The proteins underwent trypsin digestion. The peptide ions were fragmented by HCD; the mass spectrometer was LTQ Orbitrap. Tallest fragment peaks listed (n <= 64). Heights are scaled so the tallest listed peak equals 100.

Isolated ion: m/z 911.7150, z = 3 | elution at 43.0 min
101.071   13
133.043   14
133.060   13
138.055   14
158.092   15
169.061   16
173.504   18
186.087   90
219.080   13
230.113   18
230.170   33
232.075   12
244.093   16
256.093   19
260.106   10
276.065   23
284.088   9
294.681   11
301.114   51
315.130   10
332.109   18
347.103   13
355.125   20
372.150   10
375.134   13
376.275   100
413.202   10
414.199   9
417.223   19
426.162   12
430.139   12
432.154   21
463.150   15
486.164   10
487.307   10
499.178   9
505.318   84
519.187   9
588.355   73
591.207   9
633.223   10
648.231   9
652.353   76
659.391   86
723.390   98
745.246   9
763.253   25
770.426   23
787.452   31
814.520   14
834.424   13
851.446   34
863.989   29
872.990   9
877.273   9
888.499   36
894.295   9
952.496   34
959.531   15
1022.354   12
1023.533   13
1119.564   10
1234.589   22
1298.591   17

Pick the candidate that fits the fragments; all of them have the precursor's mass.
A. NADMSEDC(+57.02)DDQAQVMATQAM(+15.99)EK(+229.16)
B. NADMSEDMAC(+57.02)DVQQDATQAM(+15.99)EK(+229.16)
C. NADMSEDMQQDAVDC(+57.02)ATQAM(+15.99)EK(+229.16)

NADMSEDMQQDAVDC(+57.02)ATQAM(+15.99)EK(+229.16), option C. Matched ions (b and y): 13 for A, 14 for B and 16 for C.

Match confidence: very high
Peak identities: y1 376.275; y2 505.318; y3 652.353; y4 723.390; y5 851.446; y6 952.496; y7 1023.533; y9 1298.591; b2 186.087; b3 301.114; b4 432.154; b5 519.187; b6 648.231; b7 763.253; b8 894.295; b9 1022.354; y2-H2O 487.307; y3-CH4SO 588.355; y4-CH4SO 659.391; y5-CH4SO 787.452; y5-NH3 834.424; y5-H2O++ 417.223; y6-CH4SO 888.499; y7-CH4SO 959.531; y8-CH4SO 1119.564; y9-CH4SO 1234.589; b2-NH3 169.061; b3-NH3 284.088; b7-H2O 745.246; b8-NH3 877.273; a2 158.092; int. MS 219.080; int. TQ 230.113; int. C(+57.02)A 232.075; int. QD 244.093; int. MQ 260.106; int. DC(+57.02) 276.065; int. QDA 315.130; int. SED 332.109; int. DC(+57.02)A 347.103; int. QQD 372.150; int. DMQ 375.134; int. QDAV 414.199; int. DMSE 463.150; imm Q 101.071; imm C(cam) 133.043; whole tag 230.170